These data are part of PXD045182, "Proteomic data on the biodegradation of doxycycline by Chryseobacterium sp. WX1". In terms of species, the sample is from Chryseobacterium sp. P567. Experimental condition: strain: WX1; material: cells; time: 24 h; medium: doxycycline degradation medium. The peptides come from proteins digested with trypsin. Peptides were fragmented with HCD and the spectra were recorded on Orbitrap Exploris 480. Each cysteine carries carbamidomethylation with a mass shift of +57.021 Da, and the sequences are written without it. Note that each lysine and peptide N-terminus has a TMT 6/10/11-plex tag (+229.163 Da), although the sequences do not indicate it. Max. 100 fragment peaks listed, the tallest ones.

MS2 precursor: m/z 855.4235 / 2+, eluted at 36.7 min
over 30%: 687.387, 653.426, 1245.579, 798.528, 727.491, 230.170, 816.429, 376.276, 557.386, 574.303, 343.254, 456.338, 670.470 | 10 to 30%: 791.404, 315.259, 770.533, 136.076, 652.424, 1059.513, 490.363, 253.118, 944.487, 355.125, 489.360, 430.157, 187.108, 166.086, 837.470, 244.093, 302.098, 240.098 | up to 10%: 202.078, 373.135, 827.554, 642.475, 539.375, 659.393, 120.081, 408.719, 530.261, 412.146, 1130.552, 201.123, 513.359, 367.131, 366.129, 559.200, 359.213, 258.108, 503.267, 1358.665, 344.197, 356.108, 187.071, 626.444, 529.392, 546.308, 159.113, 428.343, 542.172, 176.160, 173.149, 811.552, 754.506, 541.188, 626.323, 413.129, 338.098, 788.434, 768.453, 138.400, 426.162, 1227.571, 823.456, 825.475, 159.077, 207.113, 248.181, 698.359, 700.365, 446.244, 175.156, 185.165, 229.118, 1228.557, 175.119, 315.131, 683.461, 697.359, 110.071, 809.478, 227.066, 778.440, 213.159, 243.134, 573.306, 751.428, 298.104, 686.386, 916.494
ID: ESGAIEQDADIVSF (confidence 99%)
Modifications: only the fixed ones; Chemical formula: C71[13C]4H117N16[15N]O28; Explained intensity: 37%; Bonds covered: 13 of 13; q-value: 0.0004; Neutral mass: 1708.832 Da; Specificity: one end was not made by the enzyme; Residues whose order the peaks leave open: none
Labelled peaks: 687.387 [b5]; 1245.579 [b10]; 230.170 [tag ion]; 816.429 [b6]; 574.303 [b4]; 1059.513 [b8]; 253.118 [y2]; 944.487 [b7]; 355.125 [internal-EQD-18]; 430.157 [internal-QDAD]; 166.086 [y1]; 302.098 [internal-DAD]; 373.135 [internal-EQD]; 659.393 [a5]; 120.081 [imm F]; 1130.552 [b9]; 359.213 [b1]; 503.267 [b3]; 1358.665 [b11]; 546.308 [a4]; 788.434 [a6]; 1227.571 [b10-18]; 446.244 [b2]; 1228.557 [b10-17]; 315.131 [internal-QDA]; 916.494 [a7]